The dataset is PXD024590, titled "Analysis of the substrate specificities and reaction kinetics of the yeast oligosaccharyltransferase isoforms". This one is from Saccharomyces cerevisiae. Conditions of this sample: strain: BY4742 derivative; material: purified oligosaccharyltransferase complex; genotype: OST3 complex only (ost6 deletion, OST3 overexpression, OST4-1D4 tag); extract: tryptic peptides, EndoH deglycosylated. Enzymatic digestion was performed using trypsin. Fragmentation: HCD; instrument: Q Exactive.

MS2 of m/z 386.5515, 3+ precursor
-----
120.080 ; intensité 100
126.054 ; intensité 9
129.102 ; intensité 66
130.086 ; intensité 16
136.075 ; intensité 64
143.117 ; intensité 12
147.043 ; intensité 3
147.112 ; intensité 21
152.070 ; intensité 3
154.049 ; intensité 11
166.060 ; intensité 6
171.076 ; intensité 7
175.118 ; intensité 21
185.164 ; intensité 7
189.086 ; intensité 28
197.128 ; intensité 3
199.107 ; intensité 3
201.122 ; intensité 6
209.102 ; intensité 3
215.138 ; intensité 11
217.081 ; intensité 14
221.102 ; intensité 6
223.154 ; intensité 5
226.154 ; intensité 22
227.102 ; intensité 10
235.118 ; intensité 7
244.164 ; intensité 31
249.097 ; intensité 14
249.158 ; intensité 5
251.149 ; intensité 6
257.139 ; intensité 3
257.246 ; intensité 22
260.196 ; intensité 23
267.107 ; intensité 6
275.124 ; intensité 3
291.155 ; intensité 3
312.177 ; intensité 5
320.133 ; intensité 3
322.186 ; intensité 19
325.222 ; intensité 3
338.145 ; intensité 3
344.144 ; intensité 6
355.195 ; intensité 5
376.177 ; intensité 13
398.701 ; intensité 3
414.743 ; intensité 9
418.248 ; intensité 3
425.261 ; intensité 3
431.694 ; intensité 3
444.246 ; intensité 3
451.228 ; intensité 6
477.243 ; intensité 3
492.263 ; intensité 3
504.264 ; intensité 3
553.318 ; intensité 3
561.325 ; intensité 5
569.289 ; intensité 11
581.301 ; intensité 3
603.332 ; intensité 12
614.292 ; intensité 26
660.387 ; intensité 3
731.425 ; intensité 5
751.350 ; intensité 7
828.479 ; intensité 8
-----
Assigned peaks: 147.112 y1 +K; 260.196 y2 +L; 504.264 y4 +ED; 603.332 y5 +V; 731.425 y6 +K; 828.479 y7 +P; 414.743 y7++; 217.081 b2 +SE; 129.102 y1-H2O; 130.086 y1-NH3; 189.086 a2
Peptide matches: {"SELPKVEDLK": "near certain, 99%"}
Bonds covered: 7 of 9; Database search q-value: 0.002; Measured neutral mass: 1156.633 Da